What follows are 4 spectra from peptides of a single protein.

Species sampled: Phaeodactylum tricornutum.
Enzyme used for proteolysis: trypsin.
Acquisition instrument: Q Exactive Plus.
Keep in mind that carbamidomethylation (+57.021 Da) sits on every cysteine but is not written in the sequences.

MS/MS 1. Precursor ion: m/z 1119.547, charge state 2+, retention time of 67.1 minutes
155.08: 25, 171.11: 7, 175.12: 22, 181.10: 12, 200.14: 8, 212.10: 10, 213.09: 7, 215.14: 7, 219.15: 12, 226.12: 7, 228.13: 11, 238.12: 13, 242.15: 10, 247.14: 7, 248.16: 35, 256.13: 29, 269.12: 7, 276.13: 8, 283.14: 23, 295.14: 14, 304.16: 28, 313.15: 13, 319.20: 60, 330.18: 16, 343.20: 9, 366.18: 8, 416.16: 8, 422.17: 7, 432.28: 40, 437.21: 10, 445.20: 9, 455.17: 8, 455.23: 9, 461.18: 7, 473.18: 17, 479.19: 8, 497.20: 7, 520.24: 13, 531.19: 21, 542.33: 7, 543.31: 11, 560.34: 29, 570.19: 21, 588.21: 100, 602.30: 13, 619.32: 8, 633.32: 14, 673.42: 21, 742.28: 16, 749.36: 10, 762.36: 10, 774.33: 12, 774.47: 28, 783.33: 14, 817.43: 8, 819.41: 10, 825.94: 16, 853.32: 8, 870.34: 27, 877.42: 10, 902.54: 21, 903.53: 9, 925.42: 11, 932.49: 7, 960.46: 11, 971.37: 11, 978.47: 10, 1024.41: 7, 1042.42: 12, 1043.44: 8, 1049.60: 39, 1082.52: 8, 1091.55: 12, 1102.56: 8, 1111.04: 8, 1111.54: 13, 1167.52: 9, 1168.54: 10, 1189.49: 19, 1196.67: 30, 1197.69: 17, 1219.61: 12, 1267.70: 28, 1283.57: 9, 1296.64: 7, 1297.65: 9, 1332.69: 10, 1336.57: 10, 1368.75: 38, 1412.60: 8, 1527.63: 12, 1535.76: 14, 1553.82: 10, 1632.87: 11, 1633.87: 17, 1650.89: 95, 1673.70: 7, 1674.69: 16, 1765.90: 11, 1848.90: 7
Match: GPTGCDPGQTAFFQTLQIATK
Confidence: 0.99
Competing matches: none found
Interpreted peaks: 155.08 = b2, 213.09 = internal DP, 215.14 = internal TL, 228.13 = a3, 238.12 = b3-H2O, 242.15 = internal LQ, 248.16 = y2, 256.13 = b3, 276.13 = internal FQ, 283.14 = internal PGQ, 295.14 = b4-H2O, 313.15 = b4, 319.20 = y3, 343.20 = internal QTL, 416.16 = internal PTGC, 432.28 = y4, 455.17 = b5-H2O, 455.23 = internal PGQTA, 473.18 = b5, 531.19 = internal PTGCD, 542.33 = y5-H2O, 543.31 = y5-NH3, 560.34 = y5, 570.19 = b6-H2O, 588.21 = b6, 602.30 = internal PGQTAF, 673.42 = y6, 742.28 = b8, 774.47 = y7, 817.43 = y15-NH3²⁺, 825.94 = y15²⁺, 853.32 = b9-NH3, 870.34 = b9, 902.54 = y8, 1024.41 = b11-H2O, 1042.42 = b11, 1049.60 = y9, 1082.52 = y20-NH3²⁺, 1111.04 = precursor-NH3²⁺, 1111.54 = precursor-NH3²⁺ 13C, 1189.49 = b12, 1196.67 = y10, 1267.70 = y11, 1336.57 = b13, 1368.75 = y12, 1553.82 = y14, 1632.87 = y15-H2O, 1633.87 = y15-NH3, 1650.89 = y15, 1765.90 = y16
Another precursor seems to contribute: FVGLM[Oxidation]FDEDNQYELSEER, 2+, precursor 1118.99. Ions: 175.12 = y1, 247.14 = b2, 304.16 = b3, 520.24 = y4, 633.32 = y5, 762.36 = y6, 925.42 = y7, 1167.52 = y9, 1673.70 = y13

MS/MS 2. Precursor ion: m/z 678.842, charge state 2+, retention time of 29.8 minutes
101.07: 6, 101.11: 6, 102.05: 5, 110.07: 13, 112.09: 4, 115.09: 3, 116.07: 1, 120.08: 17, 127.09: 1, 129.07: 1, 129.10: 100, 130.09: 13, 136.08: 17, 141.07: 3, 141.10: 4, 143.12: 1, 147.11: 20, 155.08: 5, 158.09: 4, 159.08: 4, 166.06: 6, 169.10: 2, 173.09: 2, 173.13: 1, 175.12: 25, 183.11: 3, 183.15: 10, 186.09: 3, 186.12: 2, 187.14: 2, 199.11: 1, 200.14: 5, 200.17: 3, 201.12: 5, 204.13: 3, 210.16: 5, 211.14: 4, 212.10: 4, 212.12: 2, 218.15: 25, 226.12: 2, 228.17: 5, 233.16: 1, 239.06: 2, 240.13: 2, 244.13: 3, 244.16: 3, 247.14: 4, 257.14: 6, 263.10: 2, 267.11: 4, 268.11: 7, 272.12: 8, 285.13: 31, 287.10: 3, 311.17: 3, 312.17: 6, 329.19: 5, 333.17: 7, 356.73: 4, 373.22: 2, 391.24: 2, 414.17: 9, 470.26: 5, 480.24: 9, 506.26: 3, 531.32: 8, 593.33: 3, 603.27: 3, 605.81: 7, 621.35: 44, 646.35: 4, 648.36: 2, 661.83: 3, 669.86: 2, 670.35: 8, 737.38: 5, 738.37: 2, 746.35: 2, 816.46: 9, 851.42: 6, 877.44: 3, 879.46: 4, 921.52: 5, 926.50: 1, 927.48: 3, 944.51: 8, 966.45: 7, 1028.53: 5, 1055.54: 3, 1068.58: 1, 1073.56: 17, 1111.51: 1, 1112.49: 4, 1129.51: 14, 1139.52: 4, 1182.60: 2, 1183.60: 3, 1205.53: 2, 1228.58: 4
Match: KVYDNGSLFDAK
Confidence: 0.99
Competing matches: none found
Interpreted peaks: 101.11 = a1, 120.08 = Imm-F, 129.10 = y1-H2O, 130.09 = y1-NH3, 136.08 = Imm-Y, 147.11 = y1, 200.14 = y2-H2O, 200.17 = a2, 201.12 = y2-NH3, 210.16 = b2-H2O, 211.14 = b2-NH3, 218.15 = y2, 228.17 = b2, 287.10 = internal DNG, 333.17 = y3, 373.22 = b3-H2O, 391.24 = b3, 480.24 = y4, 506.26 = b4, 593.33 = y5, 603.27 = b5-NH3, 737.38 = y7, 746.35 = b7-H2O, 851.42 = y8, 877.44 = b8, 966.45 = y9, 1111.51 = y10-H2O, 1112.49 = y10-NH3, 1129.51 = y10, 1228.58 = y11

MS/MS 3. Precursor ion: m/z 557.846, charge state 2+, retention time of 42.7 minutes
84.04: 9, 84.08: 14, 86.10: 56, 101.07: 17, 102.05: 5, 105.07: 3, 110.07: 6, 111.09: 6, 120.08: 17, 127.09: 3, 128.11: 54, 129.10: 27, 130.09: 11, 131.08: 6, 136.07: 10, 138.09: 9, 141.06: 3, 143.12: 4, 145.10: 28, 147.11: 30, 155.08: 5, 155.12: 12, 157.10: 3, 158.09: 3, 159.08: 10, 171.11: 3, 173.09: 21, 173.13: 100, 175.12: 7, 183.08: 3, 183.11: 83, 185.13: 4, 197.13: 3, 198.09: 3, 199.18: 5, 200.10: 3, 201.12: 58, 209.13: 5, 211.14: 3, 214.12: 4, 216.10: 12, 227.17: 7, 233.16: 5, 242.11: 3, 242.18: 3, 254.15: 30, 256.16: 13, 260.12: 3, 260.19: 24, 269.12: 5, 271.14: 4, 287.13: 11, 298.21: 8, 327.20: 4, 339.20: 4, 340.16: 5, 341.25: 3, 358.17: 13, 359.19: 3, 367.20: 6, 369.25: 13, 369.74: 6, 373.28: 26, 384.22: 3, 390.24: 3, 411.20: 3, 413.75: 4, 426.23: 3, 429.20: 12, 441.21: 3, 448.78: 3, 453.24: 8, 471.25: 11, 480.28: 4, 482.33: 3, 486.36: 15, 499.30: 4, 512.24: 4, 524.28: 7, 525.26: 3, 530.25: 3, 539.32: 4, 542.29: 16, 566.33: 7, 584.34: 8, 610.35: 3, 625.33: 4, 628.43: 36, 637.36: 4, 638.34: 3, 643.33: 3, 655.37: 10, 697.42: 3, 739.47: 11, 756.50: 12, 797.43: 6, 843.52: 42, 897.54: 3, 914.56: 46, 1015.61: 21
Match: VTASQAALLLK
Confidence: 0.99
Competing matches: none found
Interpreted peaks: 84.04 = Imm-Q-NH3, 84.08 = Imm-K-NH3, 86.10 = Imm-L/I, 101.07 = Imm-Q, 129.10 = y1-H2O, 130.09 = y1-NH3, 131.08 = internal AS-CO, 141.06 = internal AS-H2O, 145.10 = internal TA-CO, 147.11 = y1, 155.08 = internal TA-H2O, 159.08 = internal AS, 173.09 = internal TA, 173.13 = a2, 183.11 = b2-H2O, 185.13 = internal AL, 198.09 = internal SQ-H2O, 199.18 = internal LL-CO, 200.10 = internal QA, 201.12 = b2, 216.10 = internal SQ, 227.17 = internal LL, 242.11 = internal TAS-H2O, 242.18 = y2-H2O, 254.15 = b3-H2O, 256.16 = internal AAL, 260.12 = internal TAS, 260.19 = y2, 269.12 = internal ASQ-H2O, 271.14 = internal QAA, 287.13 = internal ASQ, 298.21 = internal ALL, 358.17 = internal ASQA, 359.19 = b4, 369.25 = internal AALL, 373.28 = y3, 384.22 = internal QAAL, 413.75 = y8-NH3²⁺, 448.78 = y9-H2O²⁺, 486.36 = y4, 499.30 = y10-H2O²⁺, 628.43 = y6, 739.47 = y7-NH3, 756.50 = y7, 843.52 = y8, 897.54 = y9-NH3, 914.56 = y9, 1015.61 = y10

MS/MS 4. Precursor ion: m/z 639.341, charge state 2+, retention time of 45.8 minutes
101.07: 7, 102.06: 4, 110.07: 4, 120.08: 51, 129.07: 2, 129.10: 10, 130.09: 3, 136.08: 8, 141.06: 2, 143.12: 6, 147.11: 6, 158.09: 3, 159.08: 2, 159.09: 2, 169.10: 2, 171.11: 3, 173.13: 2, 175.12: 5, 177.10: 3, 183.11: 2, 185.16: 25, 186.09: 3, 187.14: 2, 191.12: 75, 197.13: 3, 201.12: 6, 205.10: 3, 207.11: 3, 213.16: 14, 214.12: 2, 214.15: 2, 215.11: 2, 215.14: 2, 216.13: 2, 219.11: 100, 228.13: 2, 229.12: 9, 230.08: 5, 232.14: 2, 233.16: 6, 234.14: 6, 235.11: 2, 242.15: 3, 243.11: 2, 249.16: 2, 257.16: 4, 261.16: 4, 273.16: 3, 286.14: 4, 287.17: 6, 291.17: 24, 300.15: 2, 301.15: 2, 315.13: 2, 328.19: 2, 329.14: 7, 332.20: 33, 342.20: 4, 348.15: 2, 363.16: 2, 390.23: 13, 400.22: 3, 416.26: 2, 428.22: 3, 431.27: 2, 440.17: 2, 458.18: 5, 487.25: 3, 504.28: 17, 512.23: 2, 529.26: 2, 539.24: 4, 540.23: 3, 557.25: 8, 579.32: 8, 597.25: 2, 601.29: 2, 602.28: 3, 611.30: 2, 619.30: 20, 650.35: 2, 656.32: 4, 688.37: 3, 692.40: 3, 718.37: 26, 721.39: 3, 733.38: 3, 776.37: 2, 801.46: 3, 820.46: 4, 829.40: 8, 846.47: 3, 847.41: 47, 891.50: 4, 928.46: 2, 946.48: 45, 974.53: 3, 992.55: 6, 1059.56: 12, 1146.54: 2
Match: AFIVEVDNVGSK
Confidence: 0.99
Competing matches: none found
Interpreted peaks: 102.06 = Imm-E, 120.08 = Imm-F, 129.10 = y1-H2O, 130.09 = y1-NH3, 147.11 = y1, 185.16 = internal IV-CO, 191.12 = a2, 201.12 = internal VE-CO, 213.16 = internal IV, 214.12 = internal NV, 216.13 = y2-H2O, 219.11 = b2, 229.12 = internal VE, 230.08 = internal DN, 233.16 = internal FI-CO, 234.14 = y2, 261.16 = internal FI, 273.16 = y3-H2O, 291.17 = y3, 301.15 = y6-H2O²⁺, 329.14 = internal VDN, 332.20 = b3, 342.20 = internal IVE, 390.23 = y4, 431.27 = b4, 458.18 = internal EVDN, 487.25 = y5-NH3, 504.28 = y5, 601.29 = y6-H2O, 602.28 = y6-NH3, 619.30 = y6, 718.37 = y7, 829.40 = y8-H2O, 847.41 = y8, 928.46 = y9-H2O, 946.48 = y9, 1059.56 = y10

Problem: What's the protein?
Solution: Large ribosomal subunit protein uL10-like insertion domain-containing protein (PTTT1_LOCUS16988, A0A8J9X1H6).

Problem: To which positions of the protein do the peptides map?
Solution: AFIVEVDNVGSK (25-36), GPTGCDPGQTAFFQTLQIATK (126-146), VTASQAALLLK (167-177), KVYDNGSLFDAK (191-202).

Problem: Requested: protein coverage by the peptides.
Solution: 56/273 residues (21%).